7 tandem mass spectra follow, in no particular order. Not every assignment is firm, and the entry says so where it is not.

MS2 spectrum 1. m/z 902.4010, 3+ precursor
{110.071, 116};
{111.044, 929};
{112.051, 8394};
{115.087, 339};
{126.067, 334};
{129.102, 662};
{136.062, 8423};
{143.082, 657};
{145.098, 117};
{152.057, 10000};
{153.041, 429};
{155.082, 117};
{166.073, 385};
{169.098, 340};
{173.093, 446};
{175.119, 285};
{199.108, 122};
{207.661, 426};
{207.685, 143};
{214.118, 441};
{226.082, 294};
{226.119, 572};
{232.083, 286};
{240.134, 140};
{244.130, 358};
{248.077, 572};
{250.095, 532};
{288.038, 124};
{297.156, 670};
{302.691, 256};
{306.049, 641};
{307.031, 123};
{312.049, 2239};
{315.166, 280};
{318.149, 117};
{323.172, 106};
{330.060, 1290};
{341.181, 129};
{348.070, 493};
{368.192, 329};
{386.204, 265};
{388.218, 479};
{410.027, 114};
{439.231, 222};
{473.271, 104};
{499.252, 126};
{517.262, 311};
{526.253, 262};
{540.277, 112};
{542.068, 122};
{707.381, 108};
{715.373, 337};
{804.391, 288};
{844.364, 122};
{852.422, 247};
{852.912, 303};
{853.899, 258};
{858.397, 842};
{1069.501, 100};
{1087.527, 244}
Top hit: AAATAATAS(ph)PTEKPST(ph)PKTEDEGPSK with an M+2 precursor [doubtful] / AAATAATASPTEKPS(ph)T(ph)PKTEDEGPSK with an M+2 precursor [doubtful] / AAATAATAS(ph)PTEKPS(ph)TPKTEDEGPSK with an M+2 precursor [doubtful] / AAATAAT(ph)ASPTEKPST(ph)PKTEDEGPSK with an M+2 precursor [doubtful]
Observed mass: 2704.181 Da (M+2 peak)
Labelled peaks (first sequence):
mz,ion
388.218,y4
517.262,y5 +E
1087.527,y10
143.082,b2 +AA
214.118,b3 +A
315.166,b4 +T
386.204,b5 +A
129.102,y1-H2O
499.252,y5-H2O
844.364,y8-H2O
297.156,b4-H2O
368.192,b5-H2O
439.231,b6-H2O
540.277,b7-H2O
115.087,a2

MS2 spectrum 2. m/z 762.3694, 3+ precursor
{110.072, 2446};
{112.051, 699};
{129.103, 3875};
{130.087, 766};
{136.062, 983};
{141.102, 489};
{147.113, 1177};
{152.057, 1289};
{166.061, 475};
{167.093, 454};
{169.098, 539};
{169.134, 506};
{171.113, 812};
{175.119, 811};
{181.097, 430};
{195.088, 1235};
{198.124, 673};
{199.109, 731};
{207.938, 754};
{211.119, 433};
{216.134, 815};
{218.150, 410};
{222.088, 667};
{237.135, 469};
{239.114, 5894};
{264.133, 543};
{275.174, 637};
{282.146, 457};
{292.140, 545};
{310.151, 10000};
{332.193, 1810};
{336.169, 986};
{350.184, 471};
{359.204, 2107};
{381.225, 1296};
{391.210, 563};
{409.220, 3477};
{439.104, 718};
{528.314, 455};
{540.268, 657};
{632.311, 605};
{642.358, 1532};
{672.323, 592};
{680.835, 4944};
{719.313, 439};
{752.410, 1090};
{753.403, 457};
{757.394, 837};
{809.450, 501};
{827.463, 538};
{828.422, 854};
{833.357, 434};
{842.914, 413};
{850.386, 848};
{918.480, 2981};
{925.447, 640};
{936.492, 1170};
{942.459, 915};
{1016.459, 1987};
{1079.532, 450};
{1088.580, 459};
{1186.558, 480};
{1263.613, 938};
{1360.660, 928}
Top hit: KSSVTIS(ph)AAPPSHNAN(deam)GGPVGGAK [fairly confident]
Mass error: +0.6 ppm
Observed mass: 2284.086 Da
Labelled peaks:
mz,ion
147.113,y1 +K
218.150,y2 +A
275.174,y3 +G
332.193,y4 +G
528.314,y6 +PV
642.358,y8 +GG
757.394,y9 +N(deam)
828.422,y10 +A
942.459,y11 +N
1079.532,y12 +H
540.268,y12++
1263.613,y14 +PS
632.311,y14++
1360.660,y15 +P
680.835,y15++
216.134,b2 +KS
925.447,b9
672.323,b13++
129.103,y1-H2O
130.087,y1-NH3
842.914,y19-H3PO4++
198.124,b2-H2O
199.109,b2-NH3
827.463,b9-H3PO4
264.133,internal PPS-H2O
282.146,internal PPS
110.072,imm. H

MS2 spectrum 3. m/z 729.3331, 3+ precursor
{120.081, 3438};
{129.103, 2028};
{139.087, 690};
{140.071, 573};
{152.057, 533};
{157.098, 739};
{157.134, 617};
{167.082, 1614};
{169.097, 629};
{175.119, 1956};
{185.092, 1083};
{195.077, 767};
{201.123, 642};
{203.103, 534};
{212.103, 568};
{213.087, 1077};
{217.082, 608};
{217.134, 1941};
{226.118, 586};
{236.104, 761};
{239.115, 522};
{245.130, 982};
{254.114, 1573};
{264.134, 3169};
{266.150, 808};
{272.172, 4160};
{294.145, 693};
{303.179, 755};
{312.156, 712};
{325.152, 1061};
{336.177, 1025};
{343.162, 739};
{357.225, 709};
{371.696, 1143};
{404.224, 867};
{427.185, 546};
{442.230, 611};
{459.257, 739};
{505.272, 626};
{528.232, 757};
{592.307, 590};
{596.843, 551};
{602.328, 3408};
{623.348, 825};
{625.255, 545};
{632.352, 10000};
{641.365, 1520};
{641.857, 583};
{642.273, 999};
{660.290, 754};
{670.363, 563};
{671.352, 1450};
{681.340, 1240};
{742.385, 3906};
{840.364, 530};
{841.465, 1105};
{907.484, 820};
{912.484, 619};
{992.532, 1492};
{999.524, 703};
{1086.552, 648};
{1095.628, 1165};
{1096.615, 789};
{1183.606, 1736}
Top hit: ETVDTNPFPSSAVAS(ph)PTTAGR with an M+1 precursor [confident]
Observed mass: 2184.977 Da (M+1 peak)
Labelled peaks:
mz,ion
175.119,y1 +R
303.179,y3 +AG
404.224,y4 +T
505.272,y5 +T
602.328,y6 +P
840.364,y8 +AS(ph)
660.290,b6
671.352,y7-H3PO4
336.177,y7-H3PO4++
742.385,y8-H3PO4
371.696,y8-H3PO4++
841.465,y9-H3PO4
912.484,y10-H3PO4
999.524,y11-H3PO4
1086.552,y12-H3PO4
1183.606,y13-H3PO4
592.307,y13-H3PO4++
213.087,b2-H2O
312.156,b3-H2O
427.185,b4-H2O
528.232,b5-H2O
642.273,b6-H2O
203.103,a2
343.162,internal PSSA
442.230,internal PSSAV
120.081,imm. F

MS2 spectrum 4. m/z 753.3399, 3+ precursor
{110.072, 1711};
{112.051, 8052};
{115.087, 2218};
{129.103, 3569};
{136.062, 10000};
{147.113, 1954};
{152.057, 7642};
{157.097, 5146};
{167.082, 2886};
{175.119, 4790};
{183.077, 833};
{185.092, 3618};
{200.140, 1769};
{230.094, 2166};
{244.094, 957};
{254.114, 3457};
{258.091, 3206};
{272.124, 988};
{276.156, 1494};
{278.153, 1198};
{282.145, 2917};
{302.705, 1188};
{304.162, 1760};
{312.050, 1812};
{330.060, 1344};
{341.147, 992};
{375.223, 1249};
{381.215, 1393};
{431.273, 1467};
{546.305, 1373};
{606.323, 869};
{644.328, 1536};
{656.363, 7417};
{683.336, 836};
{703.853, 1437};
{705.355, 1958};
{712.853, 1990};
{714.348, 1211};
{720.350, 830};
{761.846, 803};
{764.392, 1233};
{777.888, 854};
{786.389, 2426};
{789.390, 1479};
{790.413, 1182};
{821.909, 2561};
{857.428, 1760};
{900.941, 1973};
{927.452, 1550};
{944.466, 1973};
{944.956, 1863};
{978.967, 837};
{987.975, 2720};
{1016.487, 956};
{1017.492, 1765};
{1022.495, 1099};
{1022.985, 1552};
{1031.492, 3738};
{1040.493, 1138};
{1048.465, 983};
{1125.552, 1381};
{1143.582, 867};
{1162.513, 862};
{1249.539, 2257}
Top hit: PSSSSAAFHNRPSS(ph)SASVASSR with an M+1 precursor [tentative] / PSSSSAAFHNRPS(ph)SSASVASSR with an M+1 precursor [doubtful]
Observed mass: 2256.998 Da (M+1 peak)
Labelled peaks (first sequence):
mz,ion
175.119,y1 +R
606.323,y6
764.392,y8 +SA
761.846,y14++
185.092,b2 +PS
272.124,b3 +S
1017.492,y11-H3PO4
644.328,y13-H3PO4++
712.853,y14-H3PO4++
786.389,y15-H3PO4++
821.909,y16-H3PO4++
857.428,y17-H3PO4++
900.941,y18-H3PO4++
944.466,y19-H3PO4++
987.975,y20-H3PO4++
1031.492,y21-H3PO4++
167.082,b2-H2O
254.114,b3-H2O
341.147,b4-H2O
157.097,a2
720.350,p-H3PO4+++
110.072,imm. H

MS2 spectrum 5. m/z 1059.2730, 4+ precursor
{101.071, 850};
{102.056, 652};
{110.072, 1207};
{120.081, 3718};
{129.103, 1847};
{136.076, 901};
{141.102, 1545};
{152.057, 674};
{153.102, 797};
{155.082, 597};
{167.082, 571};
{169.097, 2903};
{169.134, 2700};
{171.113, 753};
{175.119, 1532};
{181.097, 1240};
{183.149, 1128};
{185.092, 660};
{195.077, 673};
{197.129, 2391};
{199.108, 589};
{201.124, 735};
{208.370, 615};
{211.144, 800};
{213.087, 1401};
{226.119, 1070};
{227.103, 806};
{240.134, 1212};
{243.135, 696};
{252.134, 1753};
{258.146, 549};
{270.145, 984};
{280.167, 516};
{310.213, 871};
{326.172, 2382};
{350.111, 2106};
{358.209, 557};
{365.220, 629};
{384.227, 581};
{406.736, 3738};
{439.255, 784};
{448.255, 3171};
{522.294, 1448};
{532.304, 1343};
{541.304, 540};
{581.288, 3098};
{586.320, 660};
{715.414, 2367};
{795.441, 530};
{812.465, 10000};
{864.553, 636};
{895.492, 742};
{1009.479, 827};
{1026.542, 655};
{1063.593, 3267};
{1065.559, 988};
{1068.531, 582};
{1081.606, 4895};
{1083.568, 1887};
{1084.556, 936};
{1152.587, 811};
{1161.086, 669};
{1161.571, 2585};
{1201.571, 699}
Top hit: EKVDLFVHDPSEPAISHAPT(ph)PAPVIETIPAT(ph)PPASSVVR with an M+2 precursor [doubtful] / EKVDLFVHDPS(ph)EPAISHAPTPAPVIETIPAT(ph)PPASSVVR with an M+2 precursor [doubtful] / EKVDLFVHDPSEPAIS(ph)HAPTPAPVIETIPAT(ph)PPASSVVR with an M+2 precursor [doubtful]
Observed mass: 4233.063 Da (M+2 peak)
Labelled peaks (first sequence):
mz,ion
175.119,y1 +R
715.414,y7
358.209,y7++
812.465,y8 +P
406.736,y8++
1161.571,y11 +PAT(ph)
581.288,y11++
258.146,b2 +EK
795.441,y8-NH3
448.255,y9-H3PO4++
1063.593,y11-H3PO4
532.304,y11-H3PO4++
240.134,b2-H2O
1161.086,b22-H3PO4++
1201.571,b22-NH3++
102.056,a1
141.102,internal PA-CO
167.082,internal PS-H2O
169.097,internal PA
169.134,internal PV-CO
183.149,internal IP-CO
185.092,internal PS
197.129,internal PV
199.108,internal EP-CO
201.124,internal IS
211.144,internal IP
213.087,internal DP
227.103,internal EP
243.135,internal IE
310.213,internal PVI
350.111,internal APT(ph)
365.220,internal PAPV
439.255,internal PVIE
110.072,imm. H
120.081,imm. F

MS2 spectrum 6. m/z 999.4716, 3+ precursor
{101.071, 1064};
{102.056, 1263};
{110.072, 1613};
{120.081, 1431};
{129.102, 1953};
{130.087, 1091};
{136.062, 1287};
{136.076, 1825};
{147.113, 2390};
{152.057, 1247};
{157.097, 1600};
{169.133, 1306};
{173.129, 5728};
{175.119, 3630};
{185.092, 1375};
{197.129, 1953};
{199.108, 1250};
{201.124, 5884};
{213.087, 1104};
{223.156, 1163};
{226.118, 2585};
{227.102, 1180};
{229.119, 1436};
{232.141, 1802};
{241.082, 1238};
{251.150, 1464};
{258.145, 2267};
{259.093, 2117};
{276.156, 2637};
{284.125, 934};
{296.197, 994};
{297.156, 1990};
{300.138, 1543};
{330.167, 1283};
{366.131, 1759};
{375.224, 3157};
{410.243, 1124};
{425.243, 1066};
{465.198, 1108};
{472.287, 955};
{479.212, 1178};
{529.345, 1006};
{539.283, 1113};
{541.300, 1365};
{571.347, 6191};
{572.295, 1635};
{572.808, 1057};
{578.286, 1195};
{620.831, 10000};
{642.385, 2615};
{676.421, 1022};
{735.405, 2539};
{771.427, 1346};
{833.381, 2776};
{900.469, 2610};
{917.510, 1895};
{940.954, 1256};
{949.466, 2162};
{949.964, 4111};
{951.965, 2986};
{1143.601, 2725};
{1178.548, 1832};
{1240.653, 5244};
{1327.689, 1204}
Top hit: ISYDVGPN(deam)S(ph)PTTATALSPPEGTTEAAIVR [leaning] / ISYDVGPNS(ph)PTTATALSPPEGTTEAAIVR with an M+1 precursor [doubtful]
Observed mass: 2995.393 Da
Labelled peaks (first sequence):
mz,ion
175.119,y1 +R
529.345,y5
917.510,y9
1143.601,y11 +PE
572.295,y11++
1240.653,y12 +P
620.831,y12++
1327.689,y13 +S
201.124,b2 +IS
479.212,b4 +YD
578.286,b5 +V
900.469,y9-NH3
173.129,a2
284.125,internal PEG
366.131,internal SYD
465.198,internal SYDV
102.056,imm. E
136.076,imm. Y

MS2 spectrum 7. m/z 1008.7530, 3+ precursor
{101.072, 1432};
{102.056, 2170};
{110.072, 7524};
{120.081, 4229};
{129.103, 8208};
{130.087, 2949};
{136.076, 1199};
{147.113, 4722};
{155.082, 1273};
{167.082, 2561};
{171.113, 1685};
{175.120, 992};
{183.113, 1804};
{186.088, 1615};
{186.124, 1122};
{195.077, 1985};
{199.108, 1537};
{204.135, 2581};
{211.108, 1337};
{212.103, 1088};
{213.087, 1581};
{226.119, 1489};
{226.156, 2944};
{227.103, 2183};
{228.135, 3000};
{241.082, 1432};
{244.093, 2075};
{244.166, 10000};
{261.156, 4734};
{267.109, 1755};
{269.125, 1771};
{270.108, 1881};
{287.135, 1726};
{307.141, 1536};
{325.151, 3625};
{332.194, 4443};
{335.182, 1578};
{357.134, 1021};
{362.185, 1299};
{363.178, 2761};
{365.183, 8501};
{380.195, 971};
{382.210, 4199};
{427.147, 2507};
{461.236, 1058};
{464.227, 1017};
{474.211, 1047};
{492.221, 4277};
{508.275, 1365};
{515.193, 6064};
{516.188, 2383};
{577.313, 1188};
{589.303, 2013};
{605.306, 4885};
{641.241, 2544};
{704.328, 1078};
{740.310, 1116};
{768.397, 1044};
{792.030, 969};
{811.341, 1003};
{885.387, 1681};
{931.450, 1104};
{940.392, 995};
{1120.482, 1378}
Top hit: QGTMDPGAHELPGSDTEDHYSDAISS(ph)PK with an M+2 precursor [doubtful] / QGTMDPGAHELPGSDTEDHYS(ph)DAISSPK with an M+2 precursor [doubtful] / QGTMDPGAHELPGSDTEDHYSDAIS(ph)SPK with an M+2 precursor [doubtful]
Observed mass: 3023.237 Da (M+2 peak)
Labelled peaks (first sequence):
mz,ion
147.113,y1 +K
244.166,y2 +P
186.088,b2 +QG
287.135,b3 +T
129.103,y1-H2O
130.087,y1-NH3
226.156,y2-H2O
269.125,b3-H2O
270.108,b3-NH3
515.193,b5-H2O
740.310,b8-H2O
1120.482,b11-NH3
101.072,a1
226.119,internal PGA
362.185,internal HEL-H2O
363.178,internal PGAH
380.195,internal HEL
492.221,internal PGAHE
605.306,internal PGAHEL
102.056,imm. E
110.072,imm. H
136.076,imm. Y

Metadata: The sample material stems from Neurospora crassa. The digest was prepared with trypsin. The instrument in this experiment was Q Exactive.